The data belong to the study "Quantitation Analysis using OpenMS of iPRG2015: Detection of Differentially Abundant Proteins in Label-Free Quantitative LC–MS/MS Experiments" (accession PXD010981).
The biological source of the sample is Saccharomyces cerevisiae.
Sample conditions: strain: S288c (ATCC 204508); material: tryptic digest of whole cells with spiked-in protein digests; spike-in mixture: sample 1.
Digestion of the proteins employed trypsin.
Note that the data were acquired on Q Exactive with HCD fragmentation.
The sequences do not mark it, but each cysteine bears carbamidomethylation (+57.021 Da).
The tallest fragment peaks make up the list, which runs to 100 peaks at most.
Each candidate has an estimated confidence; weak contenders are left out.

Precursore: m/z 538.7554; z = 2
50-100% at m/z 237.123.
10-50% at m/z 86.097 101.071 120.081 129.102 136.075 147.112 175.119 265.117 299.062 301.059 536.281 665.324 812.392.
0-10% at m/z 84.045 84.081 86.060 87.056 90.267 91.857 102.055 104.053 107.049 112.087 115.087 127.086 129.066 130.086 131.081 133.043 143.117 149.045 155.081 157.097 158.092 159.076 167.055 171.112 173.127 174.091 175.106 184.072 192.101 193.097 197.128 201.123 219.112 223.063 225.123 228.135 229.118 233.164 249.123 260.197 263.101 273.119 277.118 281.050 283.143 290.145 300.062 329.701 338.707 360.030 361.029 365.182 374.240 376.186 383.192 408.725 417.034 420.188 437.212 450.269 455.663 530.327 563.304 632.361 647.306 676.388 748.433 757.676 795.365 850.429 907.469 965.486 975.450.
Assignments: y1 = 175.119, y2 = 290.145, y3 = 437.212, y4 = 536.281, y5 = 665.324, y6 = 812.392, y7 = 975.450, b2 = 265.117, y1-NH3 = 158.092, y2-NH3 = 273.119, y3-NH3 = 420.188, y5-H2O = 647.306, y6-NH3 = 795.365, a2 = 237.123, int(EV-CO) = 201.123, int(EV) = 229.118, int(FE-CO) = 249.123, int(FD) = 263.101, int(FE) = 277.118, int(FEV) = 376.186, E-H2O immonium = 84.045, E immonium = 102.055, R-NH3 immonium = 112.087, F immonium = 120.081, Y immonium = 136.075
Proposed peptide: TYFEVFDR
ID confidence: 99%
Molecular formula: C51H69N11O15
Monoisotopic mass: 1075.4975 Da
Mass error: -1.1 ppm
Intensity explained: 56%
Bond coverage: 7 of 7
Observed mass: 1075.496 Da